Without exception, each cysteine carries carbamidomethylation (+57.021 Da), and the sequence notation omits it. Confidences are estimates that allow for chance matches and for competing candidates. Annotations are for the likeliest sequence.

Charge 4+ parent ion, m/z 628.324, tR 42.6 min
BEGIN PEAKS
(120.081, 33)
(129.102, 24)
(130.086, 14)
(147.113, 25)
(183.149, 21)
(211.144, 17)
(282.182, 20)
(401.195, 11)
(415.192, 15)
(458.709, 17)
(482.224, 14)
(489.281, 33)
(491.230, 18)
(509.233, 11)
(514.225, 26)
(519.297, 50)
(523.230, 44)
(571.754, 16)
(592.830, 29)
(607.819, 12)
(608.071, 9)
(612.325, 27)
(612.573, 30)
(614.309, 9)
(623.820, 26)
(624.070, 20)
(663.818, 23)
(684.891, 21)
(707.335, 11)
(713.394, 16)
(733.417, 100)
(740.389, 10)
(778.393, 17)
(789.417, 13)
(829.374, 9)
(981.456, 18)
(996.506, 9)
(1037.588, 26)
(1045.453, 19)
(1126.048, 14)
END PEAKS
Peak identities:
147.113	y1
713.394	y8
1037.588	y11
519.297	y11²⁺
592.830	y12²⁺
684.891	y14²⁺
733.417	y15²⁺
489.281	y15³⁺
740.389	y21³⁺
789.417	y22³⁺
829.374	b7
415.192	b7²⁺
458.709	b8²⁺
1045.453	b9
523.230	b9²⁺
571.754	b10²⁺
663.818	b12²⁺
1126.048	b22²⁺
129.102	y1-H2O
130.086	y1-NH3
981.456	b9-CH4SO
514.225	b9-H2O²⁺
612.325	p-CH4SO⁴⁺
623.820	p-H2O⁴⁺
624.070	p-NH3⁴⁺
183.149	internal PL-CO
211.144	internal PL
282.182	internal PLA
401.195	internal M[Oxidation]RP
120.081	imm. F
612.573	p-CH4SO⁴⁺ 13C
Best match: GSFM[Oxidation]RPHSEPLAFPARPGGAGNIK 90%
Mods: oxidation on M4
Elemental formula: C111H172N34O31S
Intensity explained: 87%
Bonds covered: 11 of 23
Organism: Homo sapiens
Measured neutral mass: 2509.267 Da

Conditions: The biological source of the sample is Homo sapiens. Peptide fragmentation: HCD.